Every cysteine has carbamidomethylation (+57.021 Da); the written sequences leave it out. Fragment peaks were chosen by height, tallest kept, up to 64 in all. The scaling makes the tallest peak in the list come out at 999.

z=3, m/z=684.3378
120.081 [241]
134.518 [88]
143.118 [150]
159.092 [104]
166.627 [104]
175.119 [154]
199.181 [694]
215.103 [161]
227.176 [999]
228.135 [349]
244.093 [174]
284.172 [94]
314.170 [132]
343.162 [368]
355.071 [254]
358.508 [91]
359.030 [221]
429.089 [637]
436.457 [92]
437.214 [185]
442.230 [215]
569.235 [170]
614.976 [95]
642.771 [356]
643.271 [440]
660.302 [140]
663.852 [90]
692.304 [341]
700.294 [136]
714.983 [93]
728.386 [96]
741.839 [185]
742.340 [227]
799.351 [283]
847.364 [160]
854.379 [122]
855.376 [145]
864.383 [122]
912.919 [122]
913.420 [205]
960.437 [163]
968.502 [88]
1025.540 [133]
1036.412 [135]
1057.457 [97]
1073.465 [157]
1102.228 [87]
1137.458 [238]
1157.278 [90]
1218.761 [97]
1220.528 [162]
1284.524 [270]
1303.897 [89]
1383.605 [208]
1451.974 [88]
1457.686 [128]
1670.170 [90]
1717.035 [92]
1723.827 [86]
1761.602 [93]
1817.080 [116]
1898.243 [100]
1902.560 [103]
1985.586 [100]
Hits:
1. LLVQDVVFTDEM(ox)AHFDR, 99%
Formula: C91H139N23O29S; Theoretical neutral mass: 2049.9830 Da; Precursor error: +4.2 ppm; From protein: Catalase (CAT, P04040); Residues: 50-66; Observed mass: 2049.992 Da
Peaks accounted for:
- 120.081: imm. F
- 175.119: y1+
- 199.181: a2+
- 215.103: int DV
- 227.176: b2+
- 228.135: int VQ
- 244.093: int QD
- 314.170: int DVV
- 343.162: int VQD
- 437.214: y3+
- 442.230: int VQDV
- 569.235: y9++
- 642.771: y10++
- 643.271: y10++ isotope
- 660.302: y11-CH4SO++
- 692.304: y11++
- 741.839: y12++
- 742.340: y12++ isotope
- 799.351: y13++
- 854.379: y14-H2O++
- 912.919: y15++
- 913.420: y15++ isotope
- 1036.412: y8+
- 1073.465: y9-CH4SO+
- 1137.458: y9+
- 1220.528: y10-CH4SO+
- 1284.524: y10+
- 1383.605: y11+

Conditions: Organism of origin: Homo sapiens. Conditions of this sample: clinical group: histologically normal; time: adult; material: kidney; extract: basic reversed-phase peptide fractionation; method: basic reversed-phase fractionation, LTQ Orbitrap Velos; fraction: 16. MS2 fragmentation method: HCD.